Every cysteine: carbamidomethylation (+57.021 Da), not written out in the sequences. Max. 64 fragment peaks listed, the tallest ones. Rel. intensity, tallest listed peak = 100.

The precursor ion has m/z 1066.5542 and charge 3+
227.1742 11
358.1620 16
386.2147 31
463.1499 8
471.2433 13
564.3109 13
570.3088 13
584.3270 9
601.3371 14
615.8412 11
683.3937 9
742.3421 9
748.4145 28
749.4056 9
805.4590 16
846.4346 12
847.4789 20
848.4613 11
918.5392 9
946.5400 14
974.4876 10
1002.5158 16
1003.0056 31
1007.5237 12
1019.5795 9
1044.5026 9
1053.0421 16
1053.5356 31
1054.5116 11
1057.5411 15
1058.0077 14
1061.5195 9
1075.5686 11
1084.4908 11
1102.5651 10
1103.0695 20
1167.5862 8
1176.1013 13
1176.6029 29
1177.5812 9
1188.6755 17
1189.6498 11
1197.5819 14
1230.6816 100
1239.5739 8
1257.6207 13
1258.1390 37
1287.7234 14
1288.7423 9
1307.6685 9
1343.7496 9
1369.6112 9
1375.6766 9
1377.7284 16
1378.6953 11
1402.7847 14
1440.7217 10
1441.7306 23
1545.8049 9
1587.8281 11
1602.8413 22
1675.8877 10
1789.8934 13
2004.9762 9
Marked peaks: 1258.1390 -> y23++; 1053.5356 -> y20++; 386.2147 -> y3; 1003.0056 -> y19++; 1176.6029 -> y22++; 748.4145 -> y6; 847.4789 -> y7; 1103.0695 -> y21++; 1188.6755 -> y10; 358.1620 -> LED internal; 946.5400 -> y8; 1402.7847 -> y12; 1287.7234 -> y11; 601.3371 -> y5; 471.2433 -> b4; 1789.8934 -> y16; 227.1742 -> b2; 1587.8281 -> y14; 1075.5686 -> y9; 974.4876 -> y18++; 584.3270 -> b5; 683.3937 -> b6; 1044.5026 -> y20-H2O++; 2004.9762 -> y19; 1307.6685 -> b12; 1167.5862 -> y22-H2O++
Candidate peptides:
* LLEDLVYFVTGGTN[Deamidated]SGQDVLEVVFSKPNR (confidence 0.80)
* LLEDLVYFVTGGTNSGQDVLEVVFSKPNR picked at isotope +1 (confidence 0.05)
Protein: Inositol 1,4,5-trisphosphate-gated calcium channel ITPR1 (ITPR1, Q14643); Protein's organism: Homo sapiens; Measured neutral mass: 3196.641 Da

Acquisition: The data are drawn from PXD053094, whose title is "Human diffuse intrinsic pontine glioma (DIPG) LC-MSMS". The specimen is from Homo sapiens. Conditions of this sample: material: anti-Flag immunoprecipitate from whole-cell lysate; extract: Flag affinity pull-down, SDS-PAGE gel bands. enzyme=trypsin. Spectra were recorded on Q Exactive HF using HCD fragmentation.